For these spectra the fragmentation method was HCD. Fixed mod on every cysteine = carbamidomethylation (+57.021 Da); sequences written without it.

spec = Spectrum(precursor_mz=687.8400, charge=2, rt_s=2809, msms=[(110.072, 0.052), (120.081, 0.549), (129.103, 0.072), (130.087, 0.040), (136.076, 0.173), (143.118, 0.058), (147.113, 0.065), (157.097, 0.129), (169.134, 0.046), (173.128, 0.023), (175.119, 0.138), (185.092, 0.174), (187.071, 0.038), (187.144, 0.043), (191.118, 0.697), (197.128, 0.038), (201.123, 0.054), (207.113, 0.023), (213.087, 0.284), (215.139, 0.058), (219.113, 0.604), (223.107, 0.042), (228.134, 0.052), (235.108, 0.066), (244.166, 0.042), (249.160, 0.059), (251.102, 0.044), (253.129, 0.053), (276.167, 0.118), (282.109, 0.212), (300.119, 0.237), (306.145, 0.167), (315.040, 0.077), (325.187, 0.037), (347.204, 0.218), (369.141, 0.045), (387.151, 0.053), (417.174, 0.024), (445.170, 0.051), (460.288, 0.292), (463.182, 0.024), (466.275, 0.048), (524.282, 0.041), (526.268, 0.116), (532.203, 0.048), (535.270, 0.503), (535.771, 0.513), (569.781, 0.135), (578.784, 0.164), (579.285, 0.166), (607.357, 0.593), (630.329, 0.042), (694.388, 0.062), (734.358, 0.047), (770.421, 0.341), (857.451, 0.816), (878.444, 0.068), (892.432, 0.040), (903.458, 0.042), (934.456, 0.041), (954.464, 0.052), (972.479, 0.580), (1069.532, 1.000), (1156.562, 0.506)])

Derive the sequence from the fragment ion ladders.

For the precursor at m/z 687.8400 in charge state 2+, the neutral mass is 1373.665 Da.

Stepping through the y ions from the C-terminus, beginning from water plus a proton (19.018):
y1 175.119: +156.101 = R
y2 276.167: +101.048 = T
y3 347.204: +71.037 = A
y4 460.288: +113.084 = L/I
y5 607.357: +147.069 = F
y6 770.421: +163.064 = Y
y7 857.451: +87.030 = S
y8 972.479: +115.028 = D
y9 1069.532: +97.053 = P
y10 1156.562: +87.030 = S
Going from the last y ion to the whole peptide (MH+): 218.11 = a gap that could be A + F

b-ion series, N-terminus onward, starting at 1.007 (a proton):
b2 219.113: +218.106 = a gap that could be A + F
b3 306.145: +87.032 = S

So far the sequence reads <gap 218.106>SPDSYFLATR, with masses in place of the unread parts. Read L as L or I.

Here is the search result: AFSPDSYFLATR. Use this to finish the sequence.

- AF: calculated 218.106, observed 218.106
Calculated mass 1373.662 Da; observed 1373.665 Da.

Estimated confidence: high
Annotated peaks:
y1: 175.119
y2: 276.167
y3: 347.204
y4: 460.288
y5: 607.357
y6: 770.421
y7: 857.451
y8: 972.479
y9: 1069.532
y9^2+: 535.270
y10: 1156.562
y10^2+: 578.784
b2: 219.113
b3: 306.145
y8-H2O: 954.464
y9-H2O^2+: 526.268
y10-H2O^2+: 569.781
a2: 191.118
int. SP-CO: 157.097
int. SP: 185.092
int. FS-CO: 207.113
int. PD: 213.087
int. SY-CO: 223.107
int. FS: 235.108
int. SY: 251.102
int. SPD-H2O: 282.109
int. SPD: 300.119
int. SPDS: 387.151
int. PDSY: 463.182
F immonium: 120.081
Y immonium: 136.076
y9^2+ M+1: 535.771
y10^2+ M+1: 579.285